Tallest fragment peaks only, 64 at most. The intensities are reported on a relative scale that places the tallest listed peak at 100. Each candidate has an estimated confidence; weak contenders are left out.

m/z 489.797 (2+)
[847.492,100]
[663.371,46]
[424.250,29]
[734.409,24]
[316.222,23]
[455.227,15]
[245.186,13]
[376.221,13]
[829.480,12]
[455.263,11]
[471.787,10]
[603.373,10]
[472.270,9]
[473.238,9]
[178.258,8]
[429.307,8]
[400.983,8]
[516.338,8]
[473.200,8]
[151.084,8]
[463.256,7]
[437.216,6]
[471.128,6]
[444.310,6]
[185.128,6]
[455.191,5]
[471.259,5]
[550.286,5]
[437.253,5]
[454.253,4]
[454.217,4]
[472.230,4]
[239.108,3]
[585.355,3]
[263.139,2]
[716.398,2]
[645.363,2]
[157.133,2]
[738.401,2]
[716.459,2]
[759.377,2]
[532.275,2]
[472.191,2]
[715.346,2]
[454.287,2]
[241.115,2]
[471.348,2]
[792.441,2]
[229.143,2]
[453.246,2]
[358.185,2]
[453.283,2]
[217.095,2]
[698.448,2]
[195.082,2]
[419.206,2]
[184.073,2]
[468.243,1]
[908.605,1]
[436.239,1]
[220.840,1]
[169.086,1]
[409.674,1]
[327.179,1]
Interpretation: VYISSLALL (near certain)
Modifications: none
Elemental formula: C47H79N9O13
Calculated monoisotopic mass: 977.5797 Da
Share of listed intensity explained: 59%
Cleavages seen: 7 of 8
Protein: 26S proteasome non-ATPase regulatory subunit 14 (PSMD14, O00487)
Protein positions: 31-39
Organism: Homo sapiens
Stretches of unproven order: V1-Y2
Marked peaks:
[847.492,100] b8
[663.371,46] b6
[424.250,29] unknown
[734.409,24] b7
[316.222,23] y3
[455.227,15] unknown
[245.186,13] y2
[376.221,13] b3
[829.480,12] b8-H2O
[455.263,11] unknown
[471.787,10] unknown
[603.373,10] y6
[472.270,9] unknown
[473.238,9] unknown
[178.258,8] unknown
[429.307,8] y4
[400.983,8] unknown
[516.338,8] y5
[473.200,8] unknown
[151.084,8] unknown
[463.256,7] b4
[437.216,6] unknown
[471.128,6] unknown
[444.310,6] unknown
[185.128,6] internal LA
[455.191,5] unknown
[471.259,5] unknown
[550.286,5] b5
[437.253,5] unknown
[454.253,4] unknown
[454.217,4] unknown
[472.230,4] unknown
[239.108,3] unknown
[585.355,3] y6-H2O
[263.139,2] b2
[716.398,2] b7-H2O
[645.363,2] b6-H2O
[157.133,2] internal LA-CO
[738.401,2] unknown
[716.459,2] y7
[759.377,2] unknown
[532.275,2] b5-H2O
[472.191,2] unknown
[715.346,2] unknown
[454.287,2] unknown
[241.115,2] unknown
[471.348,2] unknown
[792.441,2] unknown
[229.143,2] unknown
[453.246,2] unknown
[358.185,2] unknown
[453.283,2] unknown
[217.095,2] unknown
[698.448,2] y7-H2O
[195.082,2] unknown
[419.206,2] unknown
[184.073,2] unknown
[468.243,1] unknown
[908.605,1] unknown
[436.239,1] unknown
[220.840,1] unknown
[169.086,1] unknown
[409.674,1] unknown
[327.179,1] unknown

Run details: Sampled organism(s): Homo sapiens. Sample details: material: brain tumor tissue; clinical group: medulloblastoma; extract: HLA class I immunoprecipitation (W6/32). Sample preparation did not include digestion with a protease. Fragmentation: CID; instrument: Orbitrap Fusion Lumos.